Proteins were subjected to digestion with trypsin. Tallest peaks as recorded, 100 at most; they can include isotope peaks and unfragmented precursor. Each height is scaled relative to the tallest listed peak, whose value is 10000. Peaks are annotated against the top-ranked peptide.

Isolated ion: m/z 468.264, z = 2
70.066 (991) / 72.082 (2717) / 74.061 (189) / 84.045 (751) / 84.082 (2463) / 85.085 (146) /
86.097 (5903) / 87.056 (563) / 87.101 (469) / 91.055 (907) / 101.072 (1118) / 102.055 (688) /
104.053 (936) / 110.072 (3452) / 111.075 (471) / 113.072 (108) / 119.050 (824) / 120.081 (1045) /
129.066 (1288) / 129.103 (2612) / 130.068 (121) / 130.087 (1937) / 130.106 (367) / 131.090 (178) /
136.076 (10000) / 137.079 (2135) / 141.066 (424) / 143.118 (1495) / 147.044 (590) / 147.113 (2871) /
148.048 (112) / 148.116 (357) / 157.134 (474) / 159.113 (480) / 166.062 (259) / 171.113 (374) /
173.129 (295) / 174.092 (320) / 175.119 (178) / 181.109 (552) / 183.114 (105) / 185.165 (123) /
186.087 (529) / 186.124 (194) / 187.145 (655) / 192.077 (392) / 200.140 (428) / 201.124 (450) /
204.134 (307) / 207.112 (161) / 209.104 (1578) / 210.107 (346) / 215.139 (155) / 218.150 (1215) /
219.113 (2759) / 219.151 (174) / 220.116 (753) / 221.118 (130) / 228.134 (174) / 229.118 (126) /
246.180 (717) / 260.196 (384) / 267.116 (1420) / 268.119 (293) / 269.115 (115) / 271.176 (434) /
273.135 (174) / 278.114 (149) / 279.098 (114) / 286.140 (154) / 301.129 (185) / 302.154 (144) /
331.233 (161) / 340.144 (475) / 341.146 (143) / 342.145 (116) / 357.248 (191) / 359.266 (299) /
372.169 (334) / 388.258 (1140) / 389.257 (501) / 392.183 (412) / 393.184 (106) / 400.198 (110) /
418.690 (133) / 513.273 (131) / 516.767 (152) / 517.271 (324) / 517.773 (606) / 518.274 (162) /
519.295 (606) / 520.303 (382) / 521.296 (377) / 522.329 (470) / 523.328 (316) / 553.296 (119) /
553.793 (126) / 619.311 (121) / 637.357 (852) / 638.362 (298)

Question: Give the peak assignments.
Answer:
ion	m/z
imm Y	136.076
imm L/I	86.097
y1	147.113
imm V	72.082
y1-H2O	129.103
imm K-NH3	84.082
imm Y iso1	137.079
y1-NH3	130.087
int GL-CO	143.118
b2	129.066
a2	101.072
y5	637.357
y2	246.180
b3	186.087
y4	522.329
imm L/I iso1	87.101
int LD-CO	201.124
int LDY	392.183
int GL	171.113
y1-H2O iso1	130.106
y1 iso1	148.116
y4 iso1	523.328
y3	359.266
y5 iso1	638.362
y1-NH3 iso1	131.090
int GGL	228.134
int GLD	286.140
imm K-NH3 iso1	85.085
int LD	229.118
b2 iso1	130.068
int DY	279.098
int LDY iso1	393.184

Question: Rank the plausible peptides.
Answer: AGGLDYLVK - very high, 99%

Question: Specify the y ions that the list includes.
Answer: y1, y2, y3, y4 and y5.

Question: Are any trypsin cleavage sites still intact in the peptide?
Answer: Zero missed sites.